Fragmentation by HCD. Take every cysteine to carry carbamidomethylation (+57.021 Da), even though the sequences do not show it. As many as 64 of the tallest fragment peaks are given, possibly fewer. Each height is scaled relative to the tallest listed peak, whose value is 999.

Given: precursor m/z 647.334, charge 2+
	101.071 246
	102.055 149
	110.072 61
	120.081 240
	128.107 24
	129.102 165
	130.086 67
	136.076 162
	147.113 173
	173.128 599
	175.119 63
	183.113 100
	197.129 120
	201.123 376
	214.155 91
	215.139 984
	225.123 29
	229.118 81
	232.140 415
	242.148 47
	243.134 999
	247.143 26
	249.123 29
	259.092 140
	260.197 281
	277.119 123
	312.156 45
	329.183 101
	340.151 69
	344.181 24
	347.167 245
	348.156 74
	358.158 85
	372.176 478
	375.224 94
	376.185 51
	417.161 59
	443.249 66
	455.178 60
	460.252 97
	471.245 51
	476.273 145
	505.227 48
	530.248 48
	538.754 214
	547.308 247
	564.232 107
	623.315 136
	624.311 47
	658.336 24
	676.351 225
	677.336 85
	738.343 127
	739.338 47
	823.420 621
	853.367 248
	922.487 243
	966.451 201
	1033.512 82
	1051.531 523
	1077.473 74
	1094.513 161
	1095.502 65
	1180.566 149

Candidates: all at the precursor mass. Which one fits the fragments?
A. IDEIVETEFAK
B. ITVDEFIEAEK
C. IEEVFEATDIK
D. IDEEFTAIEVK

C

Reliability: high
Identified fragments: y1 at 147.113; y2 at 260.197; y3 at 375.224; y4 at 476.273; y5 at 547.308; y6 at 676.351; y7 at 823.420; y8 at 922.487; y9 at 1051.531; y10 at 1180.566; b2 at 243.134; b3 at 372.176; b4 at 471.245; y1-H2O at 129.102; y1-NH3 at 130.086; y6-H2O at 658.336; y9-H2O at 1033.512; b2-H2O at 225.123; a2 at 215.139; a3 at 344.181; a4 at 443.249; internal EV-CO at 201.123; internal EV at 229.118; internal VF at 247.143; internal FE-CO at 249.123; internal EE at 259.092; internal FE at 277.119; internal EEV-H2O at 340.151; internal FEA at 348.156; internal EEV at 358.158; internal EVF at 376.185; internal EATD at 417.161; internal EEVF at 505.227; imm(E) at 102.055; imm(F) at 120.081